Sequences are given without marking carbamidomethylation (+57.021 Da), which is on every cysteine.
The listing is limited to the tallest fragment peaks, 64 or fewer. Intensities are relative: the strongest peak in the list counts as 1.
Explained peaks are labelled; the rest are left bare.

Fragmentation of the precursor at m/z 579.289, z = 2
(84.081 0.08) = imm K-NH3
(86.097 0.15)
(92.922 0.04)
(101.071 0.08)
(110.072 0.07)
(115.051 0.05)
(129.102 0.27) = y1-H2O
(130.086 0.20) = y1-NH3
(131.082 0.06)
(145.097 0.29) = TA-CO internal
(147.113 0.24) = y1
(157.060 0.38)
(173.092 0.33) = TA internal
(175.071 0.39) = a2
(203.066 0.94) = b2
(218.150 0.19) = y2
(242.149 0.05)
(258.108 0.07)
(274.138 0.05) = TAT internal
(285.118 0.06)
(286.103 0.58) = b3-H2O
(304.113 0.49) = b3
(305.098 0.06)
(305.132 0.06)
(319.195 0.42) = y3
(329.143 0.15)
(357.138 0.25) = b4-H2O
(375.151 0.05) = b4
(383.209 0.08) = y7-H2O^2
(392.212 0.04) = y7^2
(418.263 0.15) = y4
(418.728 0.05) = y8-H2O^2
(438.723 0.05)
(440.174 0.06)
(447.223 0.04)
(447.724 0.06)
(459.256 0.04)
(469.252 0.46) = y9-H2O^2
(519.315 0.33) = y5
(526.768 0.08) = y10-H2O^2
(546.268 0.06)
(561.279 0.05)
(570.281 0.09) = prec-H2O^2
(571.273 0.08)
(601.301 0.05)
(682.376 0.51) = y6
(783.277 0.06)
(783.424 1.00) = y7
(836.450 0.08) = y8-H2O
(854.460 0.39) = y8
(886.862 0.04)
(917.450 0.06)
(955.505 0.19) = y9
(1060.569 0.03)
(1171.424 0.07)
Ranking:
1. SDTATYTVTAK | almost certain
Modifications: none
Formula: C49H80N12O20
Bonds covered: 9 of 10
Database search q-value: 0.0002
Protein's organism: Psylliodes chrysocephalus

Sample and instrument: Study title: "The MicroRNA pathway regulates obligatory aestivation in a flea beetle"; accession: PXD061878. Species of origin: Psylliodes chrysocephalus. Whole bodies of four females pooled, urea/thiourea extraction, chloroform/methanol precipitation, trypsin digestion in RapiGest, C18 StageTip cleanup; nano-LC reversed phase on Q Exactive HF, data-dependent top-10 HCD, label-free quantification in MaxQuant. The sample: material: whole body, adult females (pool of 4). Digestion protease: trypsin. Fragmented using HCD.